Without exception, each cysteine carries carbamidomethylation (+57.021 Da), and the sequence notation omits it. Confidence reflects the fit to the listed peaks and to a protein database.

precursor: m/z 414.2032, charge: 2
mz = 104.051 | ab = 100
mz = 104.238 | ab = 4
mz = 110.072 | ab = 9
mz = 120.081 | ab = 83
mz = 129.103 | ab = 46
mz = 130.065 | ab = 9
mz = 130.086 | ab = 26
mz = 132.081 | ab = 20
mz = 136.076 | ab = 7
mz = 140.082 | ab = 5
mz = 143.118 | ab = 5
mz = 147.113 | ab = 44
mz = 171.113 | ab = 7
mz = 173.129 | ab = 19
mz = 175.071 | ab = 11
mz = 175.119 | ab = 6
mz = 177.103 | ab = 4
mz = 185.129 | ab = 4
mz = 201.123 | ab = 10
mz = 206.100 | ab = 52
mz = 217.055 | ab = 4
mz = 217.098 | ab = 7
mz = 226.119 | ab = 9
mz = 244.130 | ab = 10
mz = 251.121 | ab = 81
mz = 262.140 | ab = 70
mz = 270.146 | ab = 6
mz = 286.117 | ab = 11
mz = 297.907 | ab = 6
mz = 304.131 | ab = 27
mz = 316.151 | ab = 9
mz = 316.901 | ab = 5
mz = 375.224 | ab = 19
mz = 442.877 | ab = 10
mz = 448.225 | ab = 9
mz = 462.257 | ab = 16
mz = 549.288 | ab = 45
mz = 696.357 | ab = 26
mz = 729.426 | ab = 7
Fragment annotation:
147.113 → y1 +K
262.140 → y2 +D
375.224 → y3 +L
462.257 → y4 +S
549.288 → y5 +S
696.357 → y6 +F
129.103 → y1-H2O
130.086 → y1-NH3
244.130 → y2-H2O
251.121 → a2
173.129 → internal-SL-CO
175.071 → internal-SS
201.123 → internal-SL
316.151 → internal-SLD
104.051 → imm M
120.081 → imm F
Best hit: MFSSLDK
Assignment confidence: 99%
Calculated mass: 826.3895 Da
Explained intensity: 73%
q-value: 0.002
From protein: Uncharacterized protein (HMPREF9195_01784, A0AA87TEC2)
Protein positions: 245-251

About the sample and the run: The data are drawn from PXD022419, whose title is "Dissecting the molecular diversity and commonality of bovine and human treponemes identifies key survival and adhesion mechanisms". Recorded for this sample: material: cell pellet. Enzymatic digestion was performed using trypsin. Run on Q Exactive.